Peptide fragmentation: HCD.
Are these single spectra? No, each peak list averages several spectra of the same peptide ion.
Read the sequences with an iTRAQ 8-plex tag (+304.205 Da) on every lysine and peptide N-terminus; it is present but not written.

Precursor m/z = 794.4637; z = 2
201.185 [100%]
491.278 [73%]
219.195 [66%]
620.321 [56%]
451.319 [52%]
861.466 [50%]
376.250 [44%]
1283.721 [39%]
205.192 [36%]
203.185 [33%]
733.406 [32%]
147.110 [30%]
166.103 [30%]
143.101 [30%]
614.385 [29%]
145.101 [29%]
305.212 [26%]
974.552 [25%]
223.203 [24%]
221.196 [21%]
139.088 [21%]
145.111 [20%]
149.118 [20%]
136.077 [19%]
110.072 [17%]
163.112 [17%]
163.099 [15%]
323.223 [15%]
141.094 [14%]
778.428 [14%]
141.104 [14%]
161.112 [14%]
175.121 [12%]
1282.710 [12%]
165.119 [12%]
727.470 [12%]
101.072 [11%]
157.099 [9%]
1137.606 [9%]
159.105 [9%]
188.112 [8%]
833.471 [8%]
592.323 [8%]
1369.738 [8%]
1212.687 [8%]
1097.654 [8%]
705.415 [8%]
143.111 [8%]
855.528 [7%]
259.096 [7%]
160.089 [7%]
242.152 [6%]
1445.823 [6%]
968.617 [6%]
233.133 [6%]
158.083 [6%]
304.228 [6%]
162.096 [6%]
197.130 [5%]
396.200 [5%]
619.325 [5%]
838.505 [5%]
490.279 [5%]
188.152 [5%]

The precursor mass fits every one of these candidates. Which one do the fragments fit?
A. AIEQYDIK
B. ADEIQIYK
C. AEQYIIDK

Choice B (ADEIQIYK).

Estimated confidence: confident
Peak annotations: 451.319 = y1 | 614.385 = y2 | 727.470 = y3 | 855.528 = y4 | 968.617 = y5 | 1097.654 = y6 | 1212.687 = y7 | 376.250 = b1 | 491.278 = b2 | 620.321 = b3 | 733.406 = b4 | 861.466 = b5 | 974.552 = b6 | 1137.606 = b7 | 838.505 = y4-NH3 | 592.323 = a3 | 705.415 = a4 | 833.471 = a5 | 101.072 = immonium Q | 136.077 = immonium Y | 305.212 = intact tag